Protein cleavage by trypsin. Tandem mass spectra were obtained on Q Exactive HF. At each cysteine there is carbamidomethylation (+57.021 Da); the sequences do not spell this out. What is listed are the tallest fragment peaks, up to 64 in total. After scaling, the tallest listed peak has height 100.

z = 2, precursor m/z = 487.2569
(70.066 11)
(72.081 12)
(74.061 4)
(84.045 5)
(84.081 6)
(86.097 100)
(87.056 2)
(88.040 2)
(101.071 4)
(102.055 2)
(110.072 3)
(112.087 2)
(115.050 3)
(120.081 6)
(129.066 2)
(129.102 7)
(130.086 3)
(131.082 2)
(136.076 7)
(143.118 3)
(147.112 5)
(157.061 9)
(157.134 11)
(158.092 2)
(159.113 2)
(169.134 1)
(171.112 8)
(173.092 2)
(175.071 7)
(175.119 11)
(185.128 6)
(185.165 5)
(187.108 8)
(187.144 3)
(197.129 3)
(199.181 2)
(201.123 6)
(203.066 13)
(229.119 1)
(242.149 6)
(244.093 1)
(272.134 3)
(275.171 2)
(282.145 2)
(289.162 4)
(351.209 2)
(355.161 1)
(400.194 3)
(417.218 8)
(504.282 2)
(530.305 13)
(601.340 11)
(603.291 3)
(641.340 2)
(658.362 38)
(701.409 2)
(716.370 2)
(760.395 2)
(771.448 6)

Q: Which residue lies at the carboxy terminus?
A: Arginine, R.

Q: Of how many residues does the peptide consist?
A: 9 residues.

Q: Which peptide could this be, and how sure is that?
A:
1. SDLGALQNR (firm, 99%)

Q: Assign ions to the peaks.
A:
175.12 → y1
289.16 → y2
417.22 → y3
530.31 → y4
601.34 → y5
658.36 → y6
771.45 → y7
203.07 → b2
158.09 → y1-NH3
272.13 → y2-NH3
400.19 → y3-NH3
641.34 → y6-NH3
355.16 → b4-H2O
175.07 → a2
129.07 → internal GA
143.12 → internal LG-CO
157.13 → internal AL-CO
171.11 → internal LG
185.13 → internal AL
201.12 → internal DL-CO
229.12 → internal DL
242.15 → internal LQ
84.05 → immonium Q-NH3
86.10 → immonium L/I
87.06 → immonium N
88.04 → immonium D
101.07 → immonium Q
112.09 → immonium R-NH3